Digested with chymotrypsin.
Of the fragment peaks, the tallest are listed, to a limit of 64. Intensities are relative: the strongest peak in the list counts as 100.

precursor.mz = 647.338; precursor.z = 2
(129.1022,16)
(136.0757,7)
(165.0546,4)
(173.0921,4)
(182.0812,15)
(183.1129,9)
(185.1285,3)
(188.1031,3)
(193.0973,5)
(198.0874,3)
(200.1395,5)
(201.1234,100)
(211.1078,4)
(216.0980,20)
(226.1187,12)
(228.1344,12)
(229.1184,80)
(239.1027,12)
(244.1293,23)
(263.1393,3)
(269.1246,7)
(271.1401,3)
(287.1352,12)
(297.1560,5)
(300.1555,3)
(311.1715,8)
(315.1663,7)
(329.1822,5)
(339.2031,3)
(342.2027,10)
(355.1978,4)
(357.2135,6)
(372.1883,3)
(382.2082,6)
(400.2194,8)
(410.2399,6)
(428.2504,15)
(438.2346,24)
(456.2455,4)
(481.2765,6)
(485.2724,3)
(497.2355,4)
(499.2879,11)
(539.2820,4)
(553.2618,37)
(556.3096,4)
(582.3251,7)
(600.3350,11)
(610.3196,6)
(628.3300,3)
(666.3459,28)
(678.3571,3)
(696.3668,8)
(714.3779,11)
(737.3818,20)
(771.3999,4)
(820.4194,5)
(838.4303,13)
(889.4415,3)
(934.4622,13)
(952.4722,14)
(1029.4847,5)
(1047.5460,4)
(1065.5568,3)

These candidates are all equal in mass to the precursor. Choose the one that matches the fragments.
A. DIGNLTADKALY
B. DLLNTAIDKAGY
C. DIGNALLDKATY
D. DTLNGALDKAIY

Choice B, DLLNTAIDKAGY.

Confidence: secure, 99%
Labelled peaks: 182.0812 y1, 239.1027 y2, 438.2346 y4, 553.2618 y5, 666.3459 y6, 737.3818 y7, 838.4303 y8, 952.4722 y9, 1065.5568 y10, 229.1184 b2, 342.2027 b3, 456.2455 b4, 628.3300 b6, 820.4194 y8-18, 934.4622 y9-18, 1047.5460 y10-18, 211.1078 b2-18, 539.2820 b5-18, 610.3196 b6-18, 201.1234 a2, 428.2504 a4, 600.3350 a6, 173.0921 TA internal, 185.1285 AI internal, 188.1031 NT-28 internal, 198.0874 NT-18 internal, 200.1395 KA internal, 216.0980 NT internal, 228.1344 LN internal, 244.1293 DK internal, 269.1246 NTA-18 internal, 287.1352 NTA internal, 300.1555 AID internal, 311.1715 LNT-18 internal, 315.1663 DKA internal, 329.1822 LNT internal, 357.2135 IDK internal, 372.1883 DKAG internal, 400.2194 LNTA internal, 136.0757 Imm-Y